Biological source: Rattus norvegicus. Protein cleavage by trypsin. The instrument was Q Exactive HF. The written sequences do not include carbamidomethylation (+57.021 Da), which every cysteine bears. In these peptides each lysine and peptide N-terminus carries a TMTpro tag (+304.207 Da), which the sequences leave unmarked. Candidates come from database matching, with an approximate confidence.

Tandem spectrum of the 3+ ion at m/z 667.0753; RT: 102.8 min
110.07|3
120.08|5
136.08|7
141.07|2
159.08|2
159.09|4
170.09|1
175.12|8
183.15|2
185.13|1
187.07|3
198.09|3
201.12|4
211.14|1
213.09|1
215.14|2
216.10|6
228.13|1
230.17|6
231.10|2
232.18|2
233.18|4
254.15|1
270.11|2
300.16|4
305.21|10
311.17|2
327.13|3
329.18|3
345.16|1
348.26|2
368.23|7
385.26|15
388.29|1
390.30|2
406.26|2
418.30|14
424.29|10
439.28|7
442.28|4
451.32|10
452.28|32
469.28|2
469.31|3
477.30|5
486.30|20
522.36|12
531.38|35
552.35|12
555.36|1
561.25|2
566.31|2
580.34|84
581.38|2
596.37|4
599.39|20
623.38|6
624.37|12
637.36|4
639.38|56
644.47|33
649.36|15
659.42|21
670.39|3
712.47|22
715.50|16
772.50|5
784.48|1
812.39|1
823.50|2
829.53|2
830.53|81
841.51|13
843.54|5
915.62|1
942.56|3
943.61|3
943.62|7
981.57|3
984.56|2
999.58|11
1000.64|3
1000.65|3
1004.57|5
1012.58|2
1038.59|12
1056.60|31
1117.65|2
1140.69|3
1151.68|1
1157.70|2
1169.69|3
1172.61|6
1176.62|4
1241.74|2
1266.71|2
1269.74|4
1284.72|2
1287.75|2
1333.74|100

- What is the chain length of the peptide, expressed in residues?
  16 residues long.

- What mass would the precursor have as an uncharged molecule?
  1998.204 Da, from (m/z − 1.00728) × 3.

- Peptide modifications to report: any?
  The answer is no.

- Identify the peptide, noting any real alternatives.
  LLLADLGGTELLTPLR, probability 99%

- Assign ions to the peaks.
  830.53,b5+
531.38,b2+
644.47,b3+
1056.60,y10+
712.47,y6+
599.39,y5+
486.30,y4+
715.50,b4+
385.26,y3+
418.30,b1+
841.51,y7+
1038.59,y10-H2O+
999.58,y9+
305.21,whole tag
175.12,y1+
368.23,y3-NH3+
216.10,internal GGT
300.16,internal LAD
1269.74,b10-H2O+
981.57,y9-H2O+
942.56,y8+
1000.64,b7+
329.18,internal LGGT
1140.69,b9-H2O+
943.61,b6+
198.09,internal GGT-H2O
187.07,internal AD
1169.69,y11+
823.50,y7-H2O+
390.30,a1+
1284.72,y12+
141.07,internal GT-H2O
1287.75,b10+
231.10,internal TE
581.38,y5-H2O+
215.14,internal LT
469.28,y4-NH3+
159.08,internal GT
1266.71,y12-H2O+
183.15,internal PL-CO
211.14,internal PL
1151.68,y11-H2O+
213.09,internal TE-H2O
228.13,internal LGG
915.62,a6+
185.13,internal LA

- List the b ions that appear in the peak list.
  b1, b2, b3, b4, b5, b6, b7 and b10.

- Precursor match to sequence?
  From the calculated m/z, 667.0756, an error of -0.4 ppm follows.

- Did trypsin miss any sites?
  There are none.

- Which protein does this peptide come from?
  von Willebrand factor A domain-containing protein 5A (Vwa5al1, D4A1U8), residues 476 to 491.